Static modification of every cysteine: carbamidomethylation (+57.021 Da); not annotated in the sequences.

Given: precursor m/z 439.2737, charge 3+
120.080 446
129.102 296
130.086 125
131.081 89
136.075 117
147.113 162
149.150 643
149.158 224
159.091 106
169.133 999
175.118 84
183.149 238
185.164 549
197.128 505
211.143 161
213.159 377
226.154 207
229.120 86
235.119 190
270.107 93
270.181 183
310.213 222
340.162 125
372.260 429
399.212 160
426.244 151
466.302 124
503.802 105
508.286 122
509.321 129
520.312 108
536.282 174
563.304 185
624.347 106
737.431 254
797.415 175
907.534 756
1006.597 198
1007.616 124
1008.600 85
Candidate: PVLVGLLDHPKK, confident
Mods: none; Calculated mass: 1314.8024 Da; Share of listed intensity explained: 62%; Bond coverage: 9 of 11; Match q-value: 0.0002; From protein: Catenin delta-1 (CTNND1, O60716); Location: 411-422; Species: Homo sapiens; Observed mass: 1314.799 Da; Termini: one end was not made by the enzyme
Ions assigned:
  169.133 a2
  907.534 y8
  185.164 internal VL-CO
  197.128 b2
  372.260 y3
  213.159 internal VL
  129.102 y1-H2O
  737.431 y6
  310.213 b3
  226.154 internal PK
  1006.597 y9
  235.119 internal HP
  270.181 internal LVG
  147.113 y1
  509.321 y4
  130.086 y1-NH3
  466.302 b5
  624.347 y5
  503.802 y9^2+
  229.120 internal LD

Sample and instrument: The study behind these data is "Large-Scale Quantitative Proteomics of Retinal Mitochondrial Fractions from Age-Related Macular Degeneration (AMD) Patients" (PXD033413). In terms of species, the sample is from Homo sapiens. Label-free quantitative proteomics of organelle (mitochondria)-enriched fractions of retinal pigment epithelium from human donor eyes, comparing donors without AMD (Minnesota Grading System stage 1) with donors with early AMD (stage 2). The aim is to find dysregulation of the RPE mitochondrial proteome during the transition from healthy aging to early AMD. Sample details: material: retinal pigment epithelium, organelle-enriched fraction; clinical group: no AMD (Minnesota Grading System stage 1). Digestion: trypsin. Which instrument? Orbitrap Fusion Lumos.